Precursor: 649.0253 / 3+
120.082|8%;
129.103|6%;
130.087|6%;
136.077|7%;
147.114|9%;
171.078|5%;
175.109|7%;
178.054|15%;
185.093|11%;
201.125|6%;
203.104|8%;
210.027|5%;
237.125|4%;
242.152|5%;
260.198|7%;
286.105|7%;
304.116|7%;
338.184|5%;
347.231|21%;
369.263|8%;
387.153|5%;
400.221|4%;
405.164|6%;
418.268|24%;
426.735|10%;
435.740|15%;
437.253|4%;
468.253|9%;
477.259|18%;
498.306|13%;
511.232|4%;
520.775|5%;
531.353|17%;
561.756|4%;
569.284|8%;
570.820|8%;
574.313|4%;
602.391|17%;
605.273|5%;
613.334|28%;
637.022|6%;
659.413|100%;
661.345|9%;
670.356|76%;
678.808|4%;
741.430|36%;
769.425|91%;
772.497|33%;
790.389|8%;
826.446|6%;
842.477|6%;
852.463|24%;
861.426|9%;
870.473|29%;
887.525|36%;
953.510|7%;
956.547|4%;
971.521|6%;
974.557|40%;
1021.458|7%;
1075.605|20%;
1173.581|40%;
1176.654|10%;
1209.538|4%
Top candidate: RIVEN[Deamidated]GVTTSDLGAIASLK
Estimated confidence: 0.99
Runners-up: none
Calculated monoisotopic mass: 1944.0528 Da | Protein: Beta-ketoacyl-[acyl-carrier-protein] synthase III (fabH, Q1PYH3) | Position in protein: 54-72 | Neutral mass: 1944.054 Da | Order taken from the database: R1-V3
Peak annotations: 129.103 y1-H2O; 130.087 y1-NH3; 147.114 y1; 175.109 int(TT-CO); 185.093 int(TT-H2O); 201.125 y4-NH3 2+; 203.104 int(TT); 242.152 int(LGA); 260.198 y2; 286.105 int(TSD-H2O); 304.116 int(TSD); 347.231 y3; 369.263 b3; 405.164 int(TTSD); 418.268 y4; 426.735 b8-H2O 2+; 435.740 b8 2+; 477.259 b9-H2O 2+; 498.306 b4; 520.775 b10-H2O 2+; 531.353 y5; 602.391 y6; 613.334 b5; 659.413 y7; 670.356 b6; 741.430 a7; 769.425 b7; 772.497 y8; 842.477 a8; 852.463 b8-H2O; 870.473 b8; 887.525 y9; 953.510 b9-H2O; 956.547 y10-H2O; 971.521 b9; 974.557 y10; 1075.605 y11; 1173.581 b11; 1176.654 y12

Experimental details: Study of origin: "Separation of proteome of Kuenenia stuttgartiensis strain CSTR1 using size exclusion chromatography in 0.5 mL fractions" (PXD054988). In terms of species, the sample is from Candidatus Kuenenia stuttgartensis. Sample details: run type: fraction series; strain: CSTR1; material: cell extract; extract: size exclusion fraction F18 (0.5 mL); fraction: F18. Peptides were generated by digestion with trypsin. The instrument was Orbitrap Fusion, and the fragmentation method was HCD.